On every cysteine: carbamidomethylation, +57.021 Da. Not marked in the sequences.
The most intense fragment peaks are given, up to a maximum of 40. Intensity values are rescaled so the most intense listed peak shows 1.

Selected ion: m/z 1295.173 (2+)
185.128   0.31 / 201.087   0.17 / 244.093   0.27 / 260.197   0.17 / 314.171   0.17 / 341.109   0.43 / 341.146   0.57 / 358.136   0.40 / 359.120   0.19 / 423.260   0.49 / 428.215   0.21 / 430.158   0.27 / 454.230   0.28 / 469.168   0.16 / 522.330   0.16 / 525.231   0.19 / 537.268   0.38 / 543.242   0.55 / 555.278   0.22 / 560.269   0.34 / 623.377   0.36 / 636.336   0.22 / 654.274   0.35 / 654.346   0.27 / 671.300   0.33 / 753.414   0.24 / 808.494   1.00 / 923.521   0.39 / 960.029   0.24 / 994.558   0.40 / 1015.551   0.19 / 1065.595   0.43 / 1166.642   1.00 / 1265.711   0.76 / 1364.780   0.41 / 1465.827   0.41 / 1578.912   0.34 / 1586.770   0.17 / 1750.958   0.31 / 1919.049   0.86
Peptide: LAENDQPAGDLTVVTAADGKTVYLK, near certain
Modified residues: none
Elemental formula: C113H185N29O40
Explained intensity: 88%
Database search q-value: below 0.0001
Taxon: Prevotella intermedia
Annotated peaks:
185.128   0.31 b2 / 201.087   0.17 internal AE / 244.093   0.27 internal EN / 260.197   0.17 y2 / 314.171   0.17 b3 / 341.109   0.43 internal END-H2O / 341.146   0.57 internal DQP / 358.136   0.40 internal NDQ / 359.120   0.19 internal END / 423.260   0.49 y3 / 428.215   0.21 b4 / 430.158   0.27 internal AEND / 454.230   0.28 internal PAGDL / 469.168   0.16 ? / 522.330   0.16 y4 / 525.231   0.19 b5-H2O / 537.268   0.38 ? / 543.242   0.55 b5 / 555.278   0.22 internal PAGDLT / 560.269   0.34 ? / 623.377   0.36 y5 / 636.336   0.22 ? / 654.274   0.35 b6-NH3 / 654.346   0.27 ? / 671.300   0.33 b6 / 753.414   0.24 ? / 808.494   1.00 y7 / 923.521   0.39 y8 / 960.029   0.24 y19++ / 994.558   0.40 y9 / 1015.551   0.19 y20-NH3++ / 1065.595   0.43 y10 / 1166.642   1.00 y11 / 1265.711   0.76 y12 / 1364.780   0.41 y13 / 1465.827   0.41 y14 / 1578.912   0.34 y15 / 1586.770   0.17 ? / 1750.958   0.31 y17 / 1919.049   0.86 y19

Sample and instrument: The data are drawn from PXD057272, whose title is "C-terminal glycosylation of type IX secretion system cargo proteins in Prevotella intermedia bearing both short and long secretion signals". Biological source: Prevotella intermedia ATCC 25611 = DSM 20706. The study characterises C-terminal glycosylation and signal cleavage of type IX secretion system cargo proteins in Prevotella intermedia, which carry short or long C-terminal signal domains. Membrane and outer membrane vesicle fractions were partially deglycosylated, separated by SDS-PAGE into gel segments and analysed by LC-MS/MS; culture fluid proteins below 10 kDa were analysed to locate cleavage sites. Sample details: strain: ATCC 25611; medium: brain-heart infusion and tryptic soy broth with hemin, vitamin K and cysteine; time: 24 h growth. Protein digestion was performed with trypsin. The instrument used was Orbitrap Fusion Lumos.